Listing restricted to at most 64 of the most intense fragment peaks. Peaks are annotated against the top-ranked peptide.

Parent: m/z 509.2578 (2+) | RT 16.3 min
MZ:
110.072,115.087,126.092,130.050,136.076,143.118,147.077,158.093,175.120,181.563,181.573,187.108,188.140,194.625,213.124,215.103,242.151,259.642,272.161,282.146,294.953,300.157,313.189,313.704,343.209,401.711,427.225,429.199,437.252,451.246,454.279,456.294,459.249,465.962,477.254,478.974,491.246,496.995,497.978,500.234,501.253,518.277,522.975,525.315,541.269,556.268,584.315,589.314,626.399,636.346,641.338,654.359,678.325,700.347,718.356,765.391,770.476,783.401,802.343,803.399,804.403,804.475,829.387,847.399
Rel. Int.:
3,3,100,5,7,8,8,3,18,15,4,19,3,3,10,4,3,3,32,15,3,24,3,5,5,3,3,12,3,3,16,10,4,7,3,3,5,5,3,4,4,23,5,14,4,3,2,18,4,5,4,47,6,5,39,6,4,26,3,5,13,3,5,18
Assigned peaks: 175.120 is y1, 518.277 is y4, 259.642 is y4(2+), 589.314 is y5, 718.356 is y6, 847.399 is y7, 300.157 is b2, 429.199 is b3, 500.234 is b4, 158.093 is y1-NH3, 454.279 is y4-CH4SO, 501.253 is y4-NH3, 525.315 is y5-CH4SO, 654.359 is y6-CH4SO, 700.347 is y6-H2O, 783.401 is y7-CH4SO, 829.387 is y7-H2O, 282.146 is b2-H2O, 143.118 is a1, 272.161 is a2, 477.254 is precursor-CH4SO(2+), 126.092 is imm(K(ac)-NH3)
Proposed peptides:
1) K[Acetyl]EEAPM[Oxidation]VR (confidence 99%)
Modified residues: acetylation on K1 and oxidation on M6 | Theoretical neutral mass: 1016.4961 Da | Precursor error: +4.9 ppm | Bond coverage: 5 of 7 | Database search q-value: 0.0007 | Protein match: Deoxyhypusine hydroxylase (LIA1, P47120) | Species: Saccharomyces cerevisiae | Residues whose order the peaks leave open: P5-V7

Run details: The sample derives from Saccharomyces cerevisiae. Sample details: material: cells; medium: medium lacking leucine and uracil. Enzyme used for proteolysis: trypsin. MS/MS on Orbitrap Eclipse, fragmentation by HCD.